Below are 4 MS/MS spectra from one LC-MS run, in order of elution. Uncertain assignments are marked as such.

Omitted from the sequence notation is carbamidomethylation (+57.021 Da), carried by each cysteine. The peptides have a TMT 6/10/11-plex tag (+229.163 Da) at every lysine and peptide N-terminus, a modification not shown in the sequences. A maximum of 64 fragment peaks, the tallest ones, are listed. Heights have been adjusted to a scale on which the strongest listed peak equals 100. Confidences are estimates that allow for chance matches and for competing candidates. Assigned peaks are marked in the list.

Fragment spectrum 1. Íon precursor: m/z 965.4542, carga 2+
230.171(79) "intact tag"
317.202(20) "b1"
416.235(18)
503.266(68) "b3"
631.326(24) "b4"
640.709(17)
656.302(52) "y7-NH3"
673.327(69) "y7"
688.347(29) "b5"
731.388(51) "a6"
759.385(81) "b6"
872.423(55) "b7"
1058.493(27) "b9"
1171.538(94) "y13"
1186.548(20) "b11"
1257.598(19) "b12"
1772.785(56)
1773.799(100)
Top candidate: SGEQGAP[Oxidation]GEAGAPGP[Oxidation]SGSR
Assignment confidence: 0.55
Lower-ranked matches: SGEQGAP[Oxidation]GEAGAP[Oxidation]GPSGSR - 0.15
The doubt is over which residue is modified.

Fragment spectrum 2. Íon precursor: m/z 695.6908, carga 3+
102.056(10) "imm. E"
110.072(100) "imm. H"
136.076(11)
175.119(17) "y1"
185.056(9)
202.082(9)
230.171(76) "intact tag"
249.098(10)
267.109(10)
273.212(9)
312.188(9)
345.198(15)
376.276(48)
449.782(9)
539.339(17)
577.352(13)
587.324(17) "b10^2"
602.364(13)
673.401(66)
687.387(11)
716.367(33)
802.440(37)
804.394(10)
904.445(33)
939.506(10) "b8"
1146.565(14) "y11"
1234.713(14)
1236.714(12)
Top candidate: TGP[Oxidation]VGPQGHPGNP[Oxidation]GPEGLR
Assignment confidence: 0.10
Lower-ranked matches: TGPVGP[Oxidation]QGHPGNP[Oxidation]GPEGLR - 0.10; TGP[Oxidation]VGPQGHP[Oxidation]GNPGPEGLR - 0.05; TGPVGP[Oxidation]QGHP[Oxidation]GNPGPEGLR - 0.05
The doubt is over which residue is modified.

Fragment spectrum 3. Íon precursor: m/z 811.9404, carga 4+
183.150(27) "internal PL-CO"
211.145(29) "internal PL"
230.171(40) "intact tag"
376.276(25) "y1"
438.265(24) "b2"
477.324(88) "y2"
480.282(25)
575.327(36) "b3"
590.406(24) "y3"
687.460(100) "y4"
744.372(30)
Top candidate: HAHVIYSDYGNMETVPLSSILPITK isolated at M+1
Assignment confidence: 0.85
Elemental formula: C142[13C]8H237N33[15N]2O42S; Calculated monoisotopic mass: 3242.7415 Da; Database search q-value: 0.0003; Protein: Tudor domain-containing protein 1 (tdrd1, Q58EK5)

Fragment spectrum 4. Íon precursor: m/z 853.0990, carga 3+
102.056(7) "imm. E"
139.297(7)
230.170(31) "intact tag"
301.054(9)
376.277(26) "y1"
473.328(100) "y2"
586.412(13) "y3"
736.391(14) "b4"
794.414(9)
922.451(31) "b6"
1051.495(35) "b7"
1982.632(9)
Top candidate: MFLDGEEMTLADCNLLPK isolated at M+2
Assignment confidence: 0.80
Lower-ranked matches: MFLDGEEMTLADCN[Deamidated]LLPK isolated at M+1 - 0.10
Either deamidation, or the instrument picked a heavier isotope.
Protein: Chloride intracellular channel 4 (clic4, Q7ZTT4)

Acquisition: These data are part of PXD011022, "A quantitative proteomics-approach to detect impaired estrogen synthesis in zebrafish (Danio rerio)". The material is from Danio rerio. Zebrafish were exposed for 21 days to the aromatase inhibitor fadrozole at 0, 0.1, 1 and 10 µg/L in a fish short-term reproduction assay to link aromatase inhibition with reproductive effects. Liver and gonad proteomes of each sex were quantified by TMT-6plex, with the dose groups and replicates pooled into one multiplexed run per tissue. Experimental condition: material: testis; time: 21 days exposure. The enzyme used for digestion was trypsin. The spectra were recorded on Q Exactive.